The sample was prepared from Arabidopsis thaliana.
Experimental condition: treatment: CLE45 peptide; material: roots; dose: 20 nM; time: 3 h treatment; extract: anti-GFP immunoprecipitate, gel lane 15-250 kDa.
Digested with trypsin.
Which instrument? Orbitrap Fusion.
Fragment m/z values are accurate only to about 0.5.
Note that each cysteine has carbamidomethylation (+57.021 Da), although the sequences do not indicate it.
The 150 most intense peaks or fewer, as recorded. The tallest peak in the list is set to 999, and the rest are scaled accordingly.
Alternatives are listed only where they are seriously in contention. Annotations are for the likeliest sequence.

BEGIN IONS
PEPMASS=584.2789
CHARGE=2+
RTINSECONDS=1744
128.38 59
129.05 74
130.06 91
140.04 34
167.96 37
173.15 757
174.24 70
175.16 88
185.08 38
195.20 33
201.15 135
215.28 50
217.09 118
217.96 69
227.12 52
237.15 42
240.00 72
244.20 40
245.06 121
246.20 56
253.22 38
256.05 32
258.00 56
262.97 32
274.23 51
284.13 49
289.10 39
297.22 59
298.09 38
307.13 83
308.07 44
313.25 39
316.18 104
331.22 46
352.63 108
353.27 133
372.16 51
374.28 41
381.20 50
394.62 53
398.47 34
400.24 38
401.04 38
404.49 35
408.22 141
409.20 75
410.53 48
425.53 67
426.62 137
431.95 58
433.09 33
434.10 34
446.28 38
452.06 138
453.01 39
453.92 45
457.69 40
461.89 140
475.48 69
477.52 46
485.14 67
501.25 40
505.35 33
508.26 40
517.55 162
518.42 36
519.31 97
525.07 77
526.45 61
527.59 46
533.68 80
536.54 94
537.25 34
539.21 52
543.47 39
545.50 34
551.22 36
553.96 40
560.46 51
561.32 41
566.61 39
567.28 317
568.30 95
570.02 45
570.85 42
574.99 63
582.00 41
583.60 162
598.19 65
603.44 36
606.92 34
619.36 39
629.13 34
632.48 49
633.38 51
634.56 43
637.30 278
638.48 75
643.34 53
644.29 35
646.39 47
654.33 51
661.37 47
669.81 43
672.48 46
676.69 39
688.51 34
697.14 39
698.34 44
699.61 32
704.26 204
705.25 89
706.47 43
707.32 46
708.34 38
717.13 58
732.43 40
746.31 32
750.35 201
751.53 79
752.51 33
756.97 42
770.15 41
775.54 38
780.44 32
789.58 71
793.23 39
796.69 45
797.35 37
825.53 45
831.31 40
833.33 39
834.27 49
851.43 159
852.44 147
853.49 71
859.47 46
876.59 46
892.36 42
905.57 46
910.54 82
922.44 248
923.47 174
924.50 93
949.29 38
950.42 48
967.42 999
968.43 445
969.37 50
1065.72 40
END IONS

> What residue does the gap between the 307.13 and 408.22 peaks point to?
The gap is 101.09, which matches threonine (T), residue mass 101.05.

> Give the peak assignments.
307.13 y2 +CK, 408.22 y3 +T, 637.30 y5 +TQ, 750.35 y6 +L, 910.54 y7 +C, 967.42 y8 +G, 201.15 b2 +TV, 130.06 y1-NH3, 289.10 y2-H2O, 519.31 y4-NH3, 892.36 y7-H2O, 950.42 y8-NH3, 400.24 b4-H2O, 173.15 a2, 638.48 y5 isotope, 751.53 y6 isotope, 968.43 y8 isotope

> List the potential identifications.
{"TVGCLTQTCK": "99%"}

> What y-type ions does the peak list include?
y2, y3, y5, y6, y7 and y8.

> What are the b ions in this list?
b2.

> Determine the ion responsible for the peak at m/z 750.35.
The ion y6 gives the peak at m/z 750.35; it corresponds to the last 6 residues (LTQTCK), charge 1+.

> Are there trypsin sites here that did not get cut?
No site was missed.